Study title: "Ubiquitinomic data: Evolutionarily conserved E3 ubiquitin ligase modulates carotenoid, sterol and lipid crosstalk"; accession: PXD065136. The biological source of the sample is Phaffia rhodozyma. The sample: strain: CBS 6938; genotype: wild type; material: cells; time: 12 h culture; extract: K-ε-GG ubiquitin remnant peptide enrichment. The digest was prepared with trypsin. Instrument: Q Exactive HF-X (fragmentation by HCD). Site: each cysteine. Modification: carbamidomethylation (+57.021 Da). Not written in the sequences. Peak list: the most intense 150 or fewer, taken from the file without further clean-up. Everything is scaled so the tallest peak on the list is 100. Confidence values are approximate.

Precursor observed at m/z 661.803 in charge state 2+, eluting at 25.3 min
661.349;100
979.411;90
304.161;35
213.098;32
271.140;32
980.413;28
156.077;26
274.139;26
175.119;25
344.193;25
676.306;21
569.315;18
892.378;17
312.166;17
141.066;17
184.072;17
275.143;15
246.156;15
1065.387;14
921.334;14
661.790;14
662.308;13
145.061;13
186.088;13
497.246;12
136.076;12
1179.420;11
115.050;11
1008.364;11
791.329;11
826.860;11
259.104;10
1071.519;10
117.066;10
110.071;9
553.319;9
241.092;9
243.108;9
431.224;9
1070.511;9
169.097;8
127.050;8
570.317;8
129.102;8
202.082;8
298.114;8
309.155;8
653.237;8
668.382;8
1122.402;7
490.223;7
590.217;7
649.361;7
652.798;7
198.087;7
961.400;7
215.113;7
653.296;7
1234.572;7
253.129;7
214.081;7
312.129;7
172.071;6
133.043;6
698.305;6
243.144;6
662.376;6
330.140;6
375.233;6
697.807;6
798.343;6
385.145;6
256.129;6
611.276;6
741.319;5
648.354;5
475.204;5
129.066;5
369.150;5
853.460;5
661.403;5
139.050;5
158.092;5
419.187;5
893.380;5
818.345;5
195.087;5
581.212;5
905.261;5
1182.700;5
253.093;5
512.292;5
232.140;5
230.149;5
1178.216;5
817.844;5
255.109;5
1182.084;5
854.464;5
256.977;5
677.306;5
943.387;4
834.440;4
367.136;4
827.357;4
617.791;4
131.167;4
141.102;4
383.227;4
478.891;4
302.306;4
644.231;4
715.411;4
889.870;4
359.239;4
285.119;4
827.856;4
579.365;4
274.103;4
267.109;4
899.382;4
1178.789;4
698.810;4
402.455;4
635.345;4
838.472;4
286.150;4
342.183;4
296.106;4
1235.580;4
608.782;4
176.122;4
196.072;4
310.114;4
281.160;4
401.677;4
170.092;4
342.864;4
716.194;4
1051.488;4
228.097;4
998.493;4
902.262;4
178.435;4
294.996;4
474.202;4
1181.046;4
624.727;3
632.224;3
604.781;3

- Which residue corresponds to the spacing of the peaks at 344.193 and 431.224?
  The spacing comes out at 87.031. That corresponds to serine (S), residue mass 87.032.

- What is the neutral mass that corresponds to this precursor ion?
  First m/z − 1.00728, then × 2: 1321.591 Da.

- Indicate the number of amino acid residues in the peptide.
  Number of residues: 10.

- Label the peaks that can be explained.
  y8 (979.411), y2 (304.161), y8 M+1 (980.413), y1 (175.119), b2 (344.193), y5 (676.306), y7 (892.378), y6 (791.329), b3 (431.224), y4 (490.223), p-H2O^2 (652.798), y8-H2O (961.400), p-H2O^2 M+1 (653.296), y5-NH3^2 (330.140), y9^2 (611.276), y1-NH3 (158.092), y3 (419.187), y7 M+1 (893.380), y5 M+1 (677.306), y2-H2O (286.150), y1 M+1 (176.122)

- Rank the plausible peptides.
  TK[GG]STDWADER, confident, 99%

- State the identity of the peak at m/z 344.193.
  The peak at m/z 344.193 is the ion b2, which here means the first 2 residues (TK), charge 1+.

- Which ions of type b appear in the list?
  b2 and b3.